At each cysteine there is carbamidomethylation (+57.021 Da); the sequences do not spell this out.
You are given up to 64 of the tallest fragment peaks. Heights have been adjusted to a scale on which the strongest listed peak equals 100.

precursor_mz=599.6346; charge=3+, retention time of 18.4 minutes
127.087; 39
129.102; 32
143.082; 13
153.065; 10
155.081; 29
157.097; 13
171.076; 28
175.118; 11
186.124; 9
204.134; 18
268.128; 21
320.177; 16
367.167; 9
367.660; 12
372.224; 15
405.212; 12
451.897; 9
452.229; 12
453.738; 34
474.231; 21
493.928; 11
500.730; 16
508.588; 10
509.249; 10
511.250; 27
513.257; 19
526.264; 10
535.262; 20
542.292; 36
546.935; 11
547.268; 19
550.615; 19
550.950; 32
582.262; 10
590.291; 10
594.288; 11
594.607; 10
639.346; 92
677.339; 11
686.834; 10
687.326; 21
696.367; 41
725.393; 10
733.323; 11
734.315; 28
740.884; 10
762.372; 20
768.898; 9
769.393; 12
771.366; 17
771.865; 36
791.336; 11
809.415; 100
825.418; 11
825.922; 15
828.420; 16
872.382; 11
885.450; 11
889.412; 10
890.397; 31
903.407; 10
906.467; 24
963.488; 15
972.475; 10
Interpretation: VGPPGPSGNAGPP(ox)GPP(ox)GPAGK, 40%
Observed mass: 1795.882 Da
Fragment annotation:
mz,ion
204.134,y2
372.224,y4
542.292,y6
639.346,y7
320.177,y7^2
696.367,y8
809.415,y9
405.212,y9^2
906.467,y10
453.738,y10^2
963.488,y11
157.097,b2
186.124,y2-H2O
509.249,y12-NH3^2
686.834,y16-NH3^2
129.102,a2
268.128,GPP(ox) internal

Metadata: Sample species: Homo sapiens. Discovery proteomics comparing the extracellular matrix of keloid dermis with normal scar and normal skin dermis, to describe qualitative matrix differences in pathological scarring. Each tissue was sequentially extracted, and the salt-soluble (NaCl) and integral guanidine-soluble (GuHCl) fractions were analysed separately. Sample details: material: dermis (de-epithelialized skin); extract: 4 M guanidine hydrochloride (integral ECM fraction). The digesting enzyme was trypsin. MS/MS acquired on Q Exactive.